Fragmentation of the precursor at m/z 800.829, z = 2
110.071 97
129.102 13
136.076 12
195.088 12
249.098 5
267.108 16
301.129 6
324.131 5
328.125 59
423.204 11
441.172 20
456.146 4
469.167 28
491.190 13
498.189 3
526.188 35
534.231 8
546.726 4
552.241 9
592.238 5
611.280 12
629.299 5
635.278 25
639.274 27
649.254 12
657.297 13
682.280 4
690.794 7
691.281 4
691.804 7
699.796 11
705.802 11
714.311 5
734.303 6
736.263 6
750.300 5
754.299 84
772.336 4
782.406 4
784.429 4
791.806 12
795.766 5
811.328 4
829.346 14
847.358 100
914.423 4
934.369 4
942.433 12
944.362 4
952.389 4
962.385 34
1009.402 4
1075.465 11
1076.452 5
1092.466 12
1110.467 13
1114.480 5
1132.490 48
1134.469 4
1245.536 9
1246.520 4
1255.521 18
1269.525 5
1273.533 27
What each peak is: imm H at 110.071, imm Y at 136.076, internal-HG at 195.088, internal-EH-H2O at 249.098, internal-EH at 267.108, internal-YH at 301.129, internal-EHG at 324.131, y3 at 328.125, a4 at 441.172, b4 at 469.167, y4 at 491.190, b5 at 526.188, b11-H2O++ at 546.726, y5 at 592.238, a6 at 611.280, y12++ at 635.278, b6 at 639.274, y6 at 649.254, internal-PTGTYH at 657.297, y13-H2O++ at 690.794, y13++ at 699.796, b13++ at 705.802, b14++ at 734.303, y7 at 750.300, b7 at 754.299, y8-H2O at 829.346, y8 at 847.358, y9-H2O at 944.362, b9 at 952.389, y9 at 962.385, y10 at 1075.465, b11-H2O at 1092.466, b11 at 1110.467, y11-H2O at 1114.480, y11 at 1132.490, a12 at 1245.536, b12-H2O at 1255.521, b12 at 1273.533
Matches:
1) SDEHGIDPTGTYHGD | very high
Calculated mass: 1599.6437 Da
Matched intensity: 85%
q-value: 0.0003
Neutral mass: 1599.643 Da

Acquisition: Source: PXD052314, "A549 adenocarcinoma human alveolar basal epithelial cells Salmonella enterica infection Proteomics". Species listed for the study: Escherichia coli and Homo sapiens. The sample: strain: A549; material: cells. Note that the peptides were measured with no protease digestion. Precursors were fragmented using HCD; instrument: Orbitrap Exploris 480.